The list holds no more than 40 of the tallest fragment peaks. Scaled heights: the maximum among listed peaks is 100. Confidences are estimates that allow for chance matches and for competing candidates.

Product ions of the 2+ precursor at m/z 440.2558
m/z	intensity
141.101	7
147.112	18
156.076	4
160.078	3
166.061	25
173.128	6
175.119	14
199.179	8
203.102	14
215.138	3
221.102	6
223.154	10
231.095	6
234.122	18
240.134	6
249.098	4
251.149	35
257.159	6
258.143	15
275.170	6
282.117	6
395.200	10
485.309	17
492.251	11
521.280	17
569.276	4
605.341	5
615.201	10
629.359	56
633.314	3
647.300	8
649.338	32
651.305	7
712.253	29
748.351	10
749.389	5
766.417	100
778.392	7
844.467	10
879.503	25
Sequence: IHGSPLQK
Certainty: firm
Mods: none
Monoisotopic mass: 878.4974 Da
Error: -0.4 ppm
Explained intensity: 55%
Bonds covered: 6 of 7
Protein match: U3 small nucleolar ribonucleoprotein protein MPP10 (MPHOSPH10, O00566)
Position in protein: 58-65
Protein's organism: Homo sapiens
Identified fragments: 766.417 is y7; 629.359 is y6; 251.149 is b2; 879.503 is parent; 147.112 is y1; 485.309 is y4; 258.143 is y2-NH3; 492.251 is b5; 223.154 is a2; 395.200 is b4; 275.170 is y2; 257.159 is y2-H2O; 282.117 is internal HGS; 749.389 is y7-NH3; 605.341 is b6

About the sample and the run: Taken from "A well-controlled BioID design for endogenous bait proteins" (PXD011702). The sample was prepared from Homo sapiens. The peptides come from proteins digested with trypsin. Instrument of acquisition: Q Exactive. The peak lists were processed by MaxQuant, which moves fragments of known charge to their 1+ m/z.